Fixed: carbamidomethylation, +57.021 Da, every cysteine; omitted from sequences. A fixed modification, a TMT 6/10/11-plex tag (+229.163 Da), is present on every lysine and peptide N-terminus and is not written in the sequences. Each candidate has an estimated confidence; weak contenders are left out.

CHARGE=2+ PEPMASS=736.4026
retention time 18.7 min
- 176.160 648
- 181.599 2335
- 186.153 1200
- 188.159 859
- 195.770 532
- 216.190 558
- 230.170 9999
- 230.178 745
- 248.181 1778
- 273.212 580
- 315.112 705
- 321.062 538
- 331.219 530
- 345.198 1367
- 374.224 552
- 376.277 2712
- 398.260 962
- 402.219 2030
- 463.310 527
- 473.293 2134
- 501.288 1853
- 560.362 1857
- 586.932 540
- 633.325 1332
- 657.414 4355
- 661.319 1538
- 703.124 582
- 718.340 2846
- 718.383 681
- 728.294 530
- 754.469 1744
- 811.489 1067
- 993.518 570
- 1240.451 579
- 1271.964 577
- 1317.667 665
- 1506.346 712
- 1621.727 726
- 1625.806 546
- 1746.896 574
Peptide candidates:
#1 DGVCGPPPSK (0.99)
Modified residues: only the fixed ones
Chemical formula: C58[13C]8H108N14[15N]2O19S
Mass error: +0.0 ppm
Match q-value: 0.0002
Protein: tRNA (cytosine(34)-C(5))-methyltransferase (Nsun2, D4A3S8)
Residues: 523-532
Order taken from the database: none
Identified fragments:
- 176.160 648 [?]
- 181.599 2335 [?]
- 186.153 1200 [?]
- 188.159 859 [?]
- 195.770 532 [?]
- 216.190 558 [?]
- 230.170 9999 [whole tag]
- 230.178 745 [?]
- 248.181 1778 [?]
- 273.212 580 [?]
- 315.112 705 [int(CGP)]
- 321.062 538 [?]
- 331.219 530 [?]
- 345.198 1367 [b1]
- 374.224 552 [a2]
- 376.277 2712 [y1]
- 398.260 962 [?]
- 402.219 2030 [b2]
- 463.310 527 [y2]
- 473.293 2134 [a3]
- 501.288 1853 [b3]
- 560.362 1857 [y3]
- 586.932 540 [?]
- 633.325 1332 [a4]
- 657.414 4355 [y4]
- 661.319 1538 [b4]
- 703.124 582 [?]
- 718.340 2846 [b5]
- 718.383 681 [?]
- 728.294 530 [?]
- 754.469 1744 [y5]
- 811.489 1067 [y6]
- 993.518 570 [?]
- 1240.451 579 [?]
- 1271.964 577 [?]
- 1317.667 665 [?]
- 1506.346 712 [?]
- 1621.727 726 [?]
- 1625.806 546 [?]
- 1746.896 574 [?]

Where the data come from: The sample derives from Rattus norvegicus. Enzymatic digestion was performed using trypsin. For these measurements the instrument was Orbitrap Fusion and fragmentation was done by HCD.